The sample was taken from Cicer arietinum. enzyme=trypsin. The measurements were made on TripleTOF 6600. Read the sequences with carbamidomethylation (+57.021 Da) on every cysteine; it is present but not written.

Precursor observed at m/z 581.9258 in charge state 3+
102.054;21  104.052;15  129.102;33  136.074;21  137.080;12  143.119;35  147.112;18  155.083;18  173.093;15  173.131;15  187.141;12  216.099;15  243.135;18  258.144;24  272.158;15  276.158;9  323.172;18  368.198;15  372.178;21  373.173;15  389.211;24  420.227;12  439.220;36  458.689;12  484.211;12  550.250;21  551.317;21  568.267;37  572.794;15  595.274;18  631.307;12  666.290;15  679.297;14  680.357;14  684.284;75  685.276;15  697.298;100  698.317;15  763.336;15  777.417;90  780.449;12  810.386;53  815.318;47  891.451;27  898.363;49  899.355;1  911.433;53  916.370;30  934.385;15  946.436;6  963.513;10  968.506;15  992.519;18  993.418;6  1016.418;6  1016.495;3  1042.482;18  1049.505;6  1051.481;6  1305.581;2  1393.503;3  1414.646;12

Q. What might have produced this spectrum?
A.
  EAEDKEMTLEEYEK | 99%

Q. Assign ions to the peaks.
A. y5 at 697.298, b6-H2O at 684.284, y6 at 810.386, y7 at 911.433, b7-H2O at 815.318, y4 at 568.267, y3 at 439.220, y1-H2O at 129.102, b8-H2O at 916.370, y2-H2O at 258.144, a1 at 102.054, imm. Y at 136.074, int(LEE) at 372.178, y4-H2O at 550.250, y1 at 147.112, int(LE) at 243.135, y8 at 1042.482, b6-NH3 at 685.276, imm. M at 104.052, a2 at 173.093, int(EDK) at 373.173, y12-H2O^2+ at 763.336, b8 at 934.385, y5-H2O at 679.297, b8-H2O^2+ at 458.689, y11 at 1414.646, y2 at 276.158